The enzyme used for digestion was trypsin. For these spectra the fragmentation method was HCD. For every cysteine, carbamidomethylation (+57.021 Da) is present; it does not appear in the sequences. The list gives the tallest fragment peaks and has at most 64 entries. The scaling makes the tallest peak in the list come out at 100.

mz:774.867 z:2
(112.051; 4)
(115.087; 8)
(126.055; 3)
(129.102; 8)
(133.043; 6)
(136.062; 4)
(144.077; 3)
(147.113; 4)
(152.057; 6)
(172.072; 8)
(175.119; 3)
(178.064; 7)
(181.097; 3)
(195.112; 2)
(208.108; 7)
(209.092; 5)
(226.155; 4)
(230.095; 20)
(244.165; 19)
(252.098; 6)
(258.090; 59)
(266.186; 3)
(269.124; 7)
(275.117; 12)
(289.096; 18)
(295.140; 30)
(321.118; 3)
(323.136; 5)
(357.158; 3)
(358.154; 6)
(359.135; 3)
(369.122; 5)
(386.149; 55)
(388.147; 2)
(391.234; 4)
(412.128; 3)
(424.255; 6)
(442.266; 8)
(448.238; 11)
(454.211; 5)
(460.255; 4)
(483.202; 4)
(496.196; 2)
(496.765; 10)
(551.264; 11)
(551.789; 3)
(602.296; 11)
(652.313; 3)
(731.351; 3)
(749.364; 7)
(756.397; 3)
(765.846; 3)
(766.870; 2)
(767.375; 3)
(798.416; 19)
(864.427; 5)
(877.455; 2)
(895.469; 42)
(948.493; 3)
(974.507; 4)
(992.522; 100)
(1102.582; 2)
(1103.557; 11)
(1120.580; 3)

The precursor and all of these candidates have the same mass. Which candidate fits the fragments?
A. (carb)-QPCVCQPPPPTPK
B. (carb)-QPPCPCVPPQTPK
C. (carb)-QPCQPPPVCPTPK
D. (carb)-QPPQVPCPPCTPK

Candidate C: (carb)-QPCQPPPVCPTPK. Matches among the b and y ions: 6 for A, 4 for B, 12 for C and 5 for D.

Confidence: 0.99
Ion assignments: {"y9": 992.522, "PC internal": 258.090, "PCQ internal": 386.149, "y8": 895.469, "PC-CO internal": 230.095, "y2": 244.165, "y7": 798.416, "CQ internal": 289.096, "y8++": 448.238, "PPPVC internal": 551.264, "y5": 602.296, "y10-NH3": 1103.557, "y9++": 496.765, "y1-H2O": 129.102, "y4": 442.266, "b1": 172.072, "b2": 269.124, "imm. C(cam)": 133.043, "b2-NH3": 252.098, "y4-H2O": 424.255, "PPVC internal": 454.211, "y2-H2O": 226.155, "PPPV internal": 391.234, "PCQP internal": 483.202, "y9-H2O": 974.507, "y1": 147.113, "PPVCPT internal": 652.313, "CPT internal": 359.135, "b3-NH3": 412.128, "a1": 144.077, "y10-H2O++": 551.789, "y10": 1120.580, "PVC internal": 357.158, "y8-H2O": 877.455, "PP internal": 195.112}